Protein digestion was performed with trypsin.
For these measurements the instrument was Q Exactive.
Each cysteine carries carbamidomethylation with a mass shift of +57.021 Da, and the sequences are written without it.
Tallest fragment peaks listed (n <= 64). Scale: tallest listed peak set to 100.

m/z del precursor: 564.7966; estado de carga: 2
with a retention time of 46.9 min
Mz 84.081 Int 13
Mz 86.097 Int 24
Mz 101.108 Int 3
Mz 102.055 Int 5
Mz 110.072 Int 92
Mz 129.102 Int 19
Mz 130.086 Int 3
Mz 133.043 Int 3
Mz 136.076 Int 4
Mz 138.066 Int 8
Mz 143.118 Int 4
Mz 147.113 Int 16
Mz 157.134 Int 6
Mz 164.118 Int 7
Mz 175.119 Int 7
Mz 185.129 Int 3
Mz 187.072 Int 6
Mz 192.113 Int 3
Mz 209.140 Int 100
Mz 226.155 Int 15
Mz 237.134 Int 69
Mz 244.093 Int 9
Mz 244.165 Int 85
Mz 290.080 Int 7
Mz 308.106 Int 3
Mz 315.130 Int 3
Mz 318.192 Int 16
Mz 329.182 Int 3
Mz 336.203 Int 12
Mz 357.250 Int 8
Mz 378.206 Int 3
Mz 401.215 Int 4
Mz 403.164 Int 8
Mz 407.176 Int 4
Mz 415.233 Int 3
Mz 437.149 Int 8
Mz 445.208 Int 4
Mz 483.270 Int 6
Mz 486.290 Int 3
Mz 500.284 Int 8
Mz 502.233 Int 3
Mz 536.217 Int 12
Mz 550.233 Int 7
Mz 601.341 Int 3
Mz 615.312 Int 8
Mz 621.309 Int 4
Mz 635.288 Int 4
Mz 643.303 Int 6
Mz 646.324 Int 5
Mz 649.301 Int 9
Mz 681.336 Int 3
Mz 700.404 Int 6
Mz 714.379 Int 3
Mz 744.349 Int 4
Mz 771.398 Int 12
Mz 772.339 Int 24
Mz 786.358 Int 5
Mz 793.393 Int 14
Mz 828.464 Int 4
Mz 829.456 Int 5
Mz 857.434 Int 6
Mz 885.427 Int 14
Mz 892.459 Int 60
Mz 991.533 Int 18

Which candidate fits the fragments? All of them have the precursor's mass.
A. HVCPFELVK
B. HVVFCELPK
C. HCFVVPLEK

B
How many b and y ions does each candidate match? 5 for A, 14 for B and 4 for C.

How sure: 99%
Peaks accounted for: 209.140 = a(2), 110.072 = Imm-H, 244.165 = y(2), 237.134 = b(2), 892.459 = y(7), 772.339 = b(6), 86.097 = Imm-L/I, 129.102 = y(1)-H2O, 991.533 = y(8), 318.192 = b(3)-H2O, 147.113 = y(1), 226.155 = y(2)-H2O, 885.427 = b(7), 793.393 = y(6), 84.081 = Imm-K-NH3, 336.203 = b(3), 536.217 = internal VFCE, 357.250 = y(3), 437.149 = internal FCE, 403.164 = internal CEL, 290.080 = internal CE, 550.233 = internal FCEL, 857.434 = a(7), 643.303 = b(5), 483.270 = b(4), 102.055 = Imm-E, 646.324 = y(5), 407.176 = internal VFC, 744.349 = a(6), 101.108 = Imm-K, 486.290 = y(4), 308.106 = internal FC, 130.086 = y(1)-NH3, 133.043 = Imm-C(cam)